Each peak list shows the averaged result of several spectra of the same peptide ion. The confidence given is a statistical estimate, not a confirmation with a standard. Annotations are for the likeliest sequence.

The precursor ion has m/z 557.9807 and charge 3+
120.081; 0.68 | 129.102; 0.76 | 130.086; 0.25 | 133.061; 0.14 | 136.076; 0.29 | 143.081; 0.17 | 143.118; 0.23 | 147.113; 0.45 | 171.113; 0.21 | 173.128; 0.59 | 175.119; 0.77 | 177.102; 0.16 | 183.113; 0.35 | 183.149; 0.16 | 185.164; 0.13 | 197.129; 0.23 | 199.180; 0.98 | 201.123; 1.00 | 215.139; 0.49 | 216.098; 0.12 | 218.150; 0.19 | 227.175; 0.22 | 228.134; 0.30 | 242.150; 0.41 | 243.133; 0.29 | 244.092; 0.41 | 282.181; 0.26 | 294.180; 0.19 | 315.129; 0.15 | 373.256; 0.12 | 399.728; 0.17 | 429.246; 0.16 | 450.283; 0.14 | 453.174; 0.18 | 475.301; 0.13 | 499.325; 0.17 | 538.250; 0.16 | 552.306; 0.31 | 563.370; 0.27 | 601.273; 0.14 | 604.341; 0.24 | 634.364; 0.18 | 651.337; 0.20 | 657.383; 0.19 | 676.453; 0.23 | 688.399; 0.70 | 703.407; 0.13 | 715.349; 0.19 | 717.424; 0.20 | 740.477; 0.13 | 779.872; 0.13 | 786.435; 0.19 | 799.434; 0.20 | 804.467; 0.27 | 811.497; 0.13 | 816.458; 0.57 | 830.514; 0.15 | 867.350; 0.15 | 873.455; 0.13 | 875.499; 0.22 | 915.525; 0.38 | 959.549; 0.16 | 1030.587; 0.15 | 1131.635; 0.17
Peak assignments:
175.119 → y1
475.301 → y4
604.341 → y5
703.407 → y6
830.514 → y7
959.549 → y8
1030.587 → y9
1131.635 → y10
227.175 → b2
199.180 → a2
552.306 → parent-NH3 3+
Possible peptides: {"LIDQATAEI[Methyl]VETAKR": 0.99}
PTMs: methylation on I9 | Share of listed intensity explained: 19% | Cleavages seen: 9 of 14 | Order not fixed by the main ion series: D3-A5, T12-K14

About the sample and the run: The biological material was derived from Escherichia coli. MS2 fragmentation method: HCD.